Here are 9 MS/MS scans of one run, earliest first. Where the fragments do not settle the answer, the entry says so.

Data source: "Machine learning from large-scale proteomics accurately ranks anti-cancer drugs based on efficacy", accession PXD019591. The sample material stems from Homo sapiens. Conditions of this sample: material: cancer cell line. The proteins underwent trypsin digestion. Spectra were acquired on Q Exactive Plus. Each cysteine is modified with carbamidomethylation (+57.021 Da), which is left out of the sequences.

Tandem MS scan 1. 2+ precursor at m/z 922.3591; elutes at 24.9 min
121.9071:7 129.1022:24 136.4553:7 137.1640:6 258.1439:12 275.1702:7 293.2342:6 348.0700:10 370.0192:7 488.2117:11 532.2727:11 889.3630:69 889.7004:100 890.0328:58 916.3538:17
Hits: no peptide assigned

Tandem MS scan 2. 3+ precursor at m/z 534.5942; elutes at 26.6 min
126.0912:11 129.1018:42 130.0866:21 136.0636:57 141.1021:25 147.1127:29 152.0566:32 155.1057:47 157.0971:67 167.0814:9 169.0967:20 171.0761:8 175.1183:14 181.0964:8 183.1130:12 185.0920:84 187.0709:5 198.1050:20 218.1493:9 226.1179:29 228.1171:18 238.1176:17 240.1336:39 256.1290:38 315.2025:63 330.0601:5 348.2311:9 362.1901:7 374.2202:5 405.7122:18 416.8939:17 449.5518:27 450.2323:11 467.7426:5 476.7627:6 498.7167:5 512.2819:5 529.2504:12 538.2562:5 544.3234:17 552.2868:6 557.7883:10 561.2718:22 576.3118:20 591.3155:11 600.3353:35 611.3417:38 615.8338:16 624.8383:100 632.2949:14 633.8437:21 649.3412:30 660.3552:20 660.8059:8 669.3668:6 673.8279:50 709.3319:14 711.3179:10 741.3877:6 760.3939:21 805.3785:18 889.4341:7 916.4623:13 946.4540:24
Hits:
1. SPAPGAPTRS[+79.9663]PSTPAK | 85%
2. SPAPGAPT[+79.9663]RSPSTPAK | 10%
Cleavages seen: 7 of 15
Protein match: Myb-binding protein 1A (MYBBP1A, Q9BQG0)
Protein positions: 1232-1247
Peak annotations (first sequence): {"y1": 147.1127, "y2": 218.1493, "y3": 315.2025, "y6": 600.3353, "y10^2+": 561.2718, "y13^2+": 673.8279, "y13^3+": 449.5518, "b2": 185.0920, "b3": 256.1290, "y1-18": 129.1018, "y1-17": 130.0866, "y10-98^2+": 512.2819, "y12-98^2+": 576.3118, "y13-98^2+": 624.8383, "y14-98^2+": 660.3552, "b2-18": 167.0814, "b3-18": 238.1176, "a2": 157.0971, "int. PA-28": 141.1021, "int. PA": 169.0967, "int. APG": 226.1179}

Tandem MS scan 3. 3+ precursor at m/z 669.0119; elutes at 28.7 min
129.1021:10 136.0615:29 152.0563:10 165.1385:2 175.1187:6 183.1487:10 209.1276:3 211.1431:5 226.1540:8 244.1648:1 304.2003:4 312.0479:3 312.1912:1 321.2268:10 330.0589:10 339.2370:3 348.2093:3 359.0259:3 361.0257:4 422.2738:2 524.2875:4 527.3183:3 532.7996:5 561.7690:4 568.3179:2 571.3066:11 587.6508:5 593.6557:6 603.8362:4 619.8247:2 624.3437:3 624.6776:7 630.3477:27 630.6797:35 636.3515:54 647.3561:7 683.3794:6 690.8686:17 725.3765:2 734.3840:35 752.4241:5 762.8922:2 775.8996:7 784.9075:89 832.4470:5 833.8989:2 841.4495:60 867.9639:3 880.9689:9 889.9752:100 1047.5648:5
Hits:
1. KPLTSSSAAPQRPIS[+79.9663]TQR | 80%
2. KPLTSSSAAPQRPIST[+79.9663]QR | 20%
Protein match: Microtubule-associated protein RP/EB family member 1 (MAPRE1, Q15691)
Protein positions: 151-168
Peak annotations (first sequence): {"y1": 175.1187, "y15^2+": 833.8989, "b2": 226.1540, "b3": 339.2370, "b5": 527.3183, "y9-98^2+": 532.7996, "y10-98^2+": 568.3179, "y12-98^2+": 647.3561, "y13-98^2+": 690.8686, "y14-98^2+": 734.3840, "y15-98^2+": 784.9075, "y16-98^2+": 841.4495, "y17-98^2+": 889.9752, "b2-17": 209.1276, "b3-18": 321.2268, "b4-18": 422.2738, "b12-18^2+": 603.8362, "p-98^3+": 636.3515, "int. PL-28": 183.1487, "int. PL": 211.1431, "int. PLT": 312.1912}

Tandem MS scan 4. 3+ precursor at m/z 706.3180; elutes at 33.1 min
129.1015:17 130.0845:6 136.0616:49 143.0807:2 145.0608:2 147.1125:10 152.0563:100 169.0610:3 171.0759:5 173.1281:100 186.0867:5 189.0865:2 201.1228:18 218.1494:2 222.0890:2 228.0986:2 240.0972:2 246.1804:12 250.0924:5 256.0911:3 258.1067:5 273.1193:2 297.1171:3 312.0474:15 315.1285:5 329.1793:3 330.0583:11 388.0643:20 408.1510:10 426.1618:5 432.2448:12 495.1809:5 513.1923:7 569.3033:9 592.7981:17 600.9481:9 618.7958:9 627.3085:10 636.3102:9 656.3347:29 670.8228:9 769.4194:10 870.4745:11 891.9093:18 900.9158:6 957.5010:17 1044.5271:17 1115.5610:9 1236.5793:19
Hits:
1. SIQGSSTSSS[+79.9663]ASSTLSHGEVK | 80%
2. SIQGSSTSS[+79.9663]SASSTLSHGEVK | 10%
Protein match: Disco-interacting protein 2 homolog B (DIP2B, Q9P265)
Protein positions: 178-198
Peak annotations (first sequence): {"y1": 147.1125, "y2": 246.1804, "y4": 432.2448, "y5": 569.3033, "y6": 656.3347, "y7": 769.4194, "y9": 957.5010, "y10": 1044.5271, "y11": 1115.5610, "b2": 201.1228, "b3": 329.1793, "y1-18": 129.1015, "y1-17": 130.0845, "y12-98^2+": 592.7981, "y13-98^2+": 636.3102, "a2": 173.1281, "int. GS": 145.0608, "int. ST-18": 171.0759, "int. QG": 186.0867, "int. ST": 189.0865, "int. QGS": 273.1193}

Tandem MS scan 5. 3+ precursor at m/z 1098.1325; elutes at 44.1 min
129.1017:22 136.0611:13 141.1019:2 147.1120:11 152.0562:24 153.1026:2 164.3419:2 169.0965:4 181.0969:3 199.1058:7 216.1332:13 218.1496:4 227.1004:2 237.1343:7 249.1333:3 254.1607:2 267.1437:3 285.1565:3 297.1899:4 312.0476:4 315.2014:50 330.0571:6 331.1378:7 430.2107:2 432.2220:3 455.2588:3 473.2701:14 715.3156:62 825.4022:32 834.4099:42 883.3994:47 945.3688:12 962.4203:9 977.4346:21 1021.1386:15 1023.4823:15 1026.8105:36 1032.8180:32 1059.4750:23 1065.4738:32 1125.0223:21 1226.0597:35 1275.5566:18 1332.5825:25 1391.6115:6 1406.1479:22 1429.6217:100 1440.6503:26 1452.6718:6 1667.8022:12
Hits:
1. KSS[+79.9663]FNVSDVARPEAAGS[+79.9663]PPEEGGCTEGTPAK | 50%
2. KSSFNVS[+79.9663]DVARPEAAGS[+79.9663]PPEEGGCTEGTPAK | 25%
3. KS[+79.9663]SFNVSDVARPEAAGS[+79.9663]PPEEGGCTEGTPAK | 15%
Protein match: Rho GTPase-activating protein 45 (ARHGAP45, Q92619)
Protein positions: 576-606
Peak annotations (first sequence): {"y1": 147.1120, "y2": 218.1496, "y3": 315.2014, "y5": 473.2701, "y10": 977.4346, "y14": 1429.6217, "y14^2+": 715.3156, "b2": 216.1332, "b8": 945.3688, "y1-18": 129.1017, "y3-18": 297.1899, "y5-18": 455.2588, "y20-98^2+": 962.4203, "b2-17": 199.1058, "b3-98": 285.1565, "b4-98": 432.2220, "b17-98^2+": 883.3994, "p-98^3+": 1065.4738, "int. PA-28": 141.1019, "int. PA": 169.0965, "int. PE": 227.1004, "int. RP": 254.1607}

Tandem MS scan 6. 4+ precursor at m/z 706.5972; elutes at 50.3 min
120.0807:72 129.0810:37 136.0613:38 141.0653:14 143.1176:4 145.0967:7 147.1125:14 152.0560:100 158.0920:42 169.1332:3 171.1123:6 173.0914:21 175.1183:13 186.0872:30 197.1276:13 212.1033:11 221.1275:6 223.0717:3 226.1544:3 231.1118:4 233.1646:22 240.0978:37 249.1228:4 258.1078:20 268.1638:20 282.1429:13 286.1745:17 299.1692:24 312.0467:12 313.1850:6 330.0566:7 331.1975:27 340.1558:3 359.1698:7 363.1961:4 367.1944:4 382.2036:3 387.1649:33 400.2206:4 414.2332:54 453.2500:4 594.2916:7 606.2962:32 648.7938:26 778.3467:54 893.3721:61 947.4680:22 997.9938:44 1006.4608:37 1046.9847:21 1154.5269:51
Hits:
1. NALTALFTSSGRPPSQPNTQDKT[+79.9663]PSK | 70%
2. NALTALFTSSGRPPSQPNTQDKTPS[+79.9663]K | 5%
Peak annotations (first sequence): {"y1": 147.1125, "y3": 331.1975, "y19^2+": 1046.9847, "b2": 186.0872, "b3": 299.1692, "b4": 400.2206, "y3-18": 313.1850, "y4-98": 414.2332, "y18-98^2+": 947.4680, "y19-98^2+": 997.9938, "b3-17": 282.1429, "b4-18": 382.2036, "b5-18": 453.2500, "a2": 158.0920, "int. ALT-18": 268.1638, "int. ALT": 286.1745, "Imm-F": 120.0807}
Likely interfering peptide: EQFLDGDGWTSR, charge 2, m/z 705.82; its peaks: y1 175.1183, b2 258.1078, y3 363.1961, y5 606.2962, y7 778.3467, y8 893.3721, y9 1006.4608

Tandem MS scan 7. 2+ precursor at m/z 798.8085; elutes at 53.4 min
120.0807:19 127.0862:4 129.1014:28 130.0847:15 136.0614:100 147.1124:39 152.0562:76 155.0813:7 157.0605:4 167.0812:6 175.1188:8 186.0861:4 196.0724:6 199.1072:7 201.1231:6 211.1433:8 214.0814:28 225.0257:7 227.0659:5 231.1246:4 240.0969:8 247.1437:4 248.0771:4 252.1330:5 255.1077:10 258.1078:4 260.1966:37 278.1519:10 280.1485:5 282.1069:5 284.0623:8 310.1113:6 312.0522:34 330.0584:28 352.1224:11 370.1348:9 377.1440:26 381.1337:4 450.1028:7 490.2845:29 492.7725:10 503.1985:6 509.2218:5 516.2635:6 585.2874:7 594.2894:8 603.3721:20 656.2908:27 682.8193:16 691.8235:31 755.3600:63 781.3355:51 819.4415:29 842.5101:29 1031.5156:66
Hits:
1. S[+79.9663]GSSS[+79.9663]PDSEITELK | 40%
2. SGS[+79.9663]SS[+79.9663]PDSEITELK | 40%
3. S[+79.9663]GSS[+79.9663]SPDSEITELK | 5%
4. SGS[+79.9663]S[+79.9663]SPDSEITELK | 5%
Protein match: CTP synthase 1 (CTPS1, P17812)
Protein positions: 571-584
Peak annotations (first sequence): {"y1": 147.1124, "y2": 260.1966, "y4": 490.2845, "y5": 603.3721, "y7": 819.4415, "y9": 1031.5156, "y9^2+": 516.2635, "b2": 225.0257, "y1-18": 129.1014, "y1-17": 130.0847, "y11-98^2+": 594.2894, "b3-98": 214.0814, "a3": 284.0623}

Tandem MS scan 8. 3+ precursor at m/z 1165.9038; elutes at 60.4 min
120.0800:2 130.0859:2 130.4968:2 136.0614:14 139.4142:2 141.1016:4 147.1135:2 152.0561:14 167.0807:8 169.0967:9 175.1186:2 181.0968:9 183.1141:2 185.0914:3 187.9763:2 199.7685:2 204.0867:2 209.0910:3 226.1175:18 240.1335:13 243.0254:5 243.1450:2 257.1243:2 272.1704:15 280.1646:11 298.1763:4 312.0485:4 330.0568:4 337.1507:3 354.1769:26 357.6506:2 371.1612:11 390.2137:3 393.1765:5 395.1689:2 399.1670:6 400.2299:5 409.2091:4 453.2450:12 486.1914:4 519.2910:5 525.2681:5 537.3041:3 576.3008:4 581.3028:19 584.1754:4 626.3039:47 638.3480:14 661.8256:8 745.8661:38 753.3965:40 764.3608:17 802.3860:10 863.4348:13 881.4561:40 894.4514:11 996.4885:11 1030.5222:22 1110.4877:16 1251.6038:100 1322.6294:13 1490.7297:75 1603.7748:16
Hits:
1. [-17.0265]-QTPT[+79.9663]PPTTQLPQQVQPSLPAAPSADQPQQQPR | 45%
2. [-17.0265]-QT[+79.9663]PTPPTTQLPQQVQPSLPAAPSADQPQQQPR | 35%
3. [-17.0265]-QTPTPPTT[+79.9663]QLPQQVQPSLPAAPSADQPQQQPR | 5%
Protein match: Histone acetyltransferase p300 (EP300, Q09472)
Protein positions: 884-915
Peak annotations (first sequence): {"y1": 175.1186, "y2": 272.1704, "y3": 400.2299, "y6": 753.3965, "y7": 881.4561, "y8": 996.4885, "y11": 1251.6038, "y11^2+": 626.3039, "y12": 1322.6294, "y12^2+": 661.8256, "y14": 1490.7297, "y14^2+": 745.8661, "y17^2+": 894.4514, "b4-98": 393.1765, "b10-98": 1030.5222, "b10-18": 1110.4877, "a2": 185.0914, "int. PA-28": 141.1016, "int. PA": 169.0967, "int. PQ": 226.1175, "int. PAA": 240.1335, "int. QQ": 257.1243, "int. PSL-18": 280.1646, "int. PSL": 298.1763, "int. PQQ": 354.1769, "int. PQQV": 453.2450, "int. PPTTQ": 525.2681, "int. PSLPAA": 537.3041, "int. PQQVQ": 581.3028, "int. PPTTQL": 638.3480}

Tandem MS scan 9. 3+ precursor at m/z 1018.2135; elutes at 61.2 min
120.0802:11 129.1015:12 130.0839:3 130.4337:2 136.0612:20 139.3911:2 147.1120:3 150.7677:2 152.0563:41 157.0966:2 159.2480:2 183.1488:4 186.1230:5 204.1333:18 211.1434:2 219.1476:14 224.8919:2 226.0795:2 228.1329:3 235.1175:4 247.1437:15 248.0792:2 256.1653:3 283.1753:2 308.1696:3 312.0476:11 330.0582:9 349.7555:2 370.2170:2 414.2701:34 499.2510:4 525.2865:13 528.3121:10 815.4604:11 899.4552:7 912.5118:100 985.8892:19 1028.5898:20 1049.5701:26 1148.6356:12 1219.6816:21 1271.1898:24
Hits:
1. VFIDQNLS[+79.9663]PGKGVVSLVAVHPSTVNPLGK | 85%
Cleavages seen: 11 of 28
Protein match: Transcription factor Dp-1 (TFDP1, Q14186)
Protein positions: 16-44
Peak annotations: {"y1": 147.1120, "y2": 204.1333, "y4": 414.2701, "y5": 528.3121, "y8": 815.4604, "y9": 912.5118, "y10": 1049.5701, "y10^2+": 525.2865, "y11": 1148.6356, "y12": 1219.6816, "y21^2+": 1028.5898, "b2": 247.1437, "y1-18": 129.1015, "y1-17": 130.0839, "y2-18": 186.1230, "b8-98": 899.4552, "b25-98^2+": 1271.1898, "a2": 219.1476, "int. GV": 157.0966, "int. PL-28": 183.1488, "int. PL": 211.1434, "int. NL": 228.1329, "int. HP": 235.1175, "int. GVV": 256.1653, "int. PGK": 283.1753, "int. AVH": 308.1696, "int. PSTVN": 499.2510, "Imm-F": 120.0802}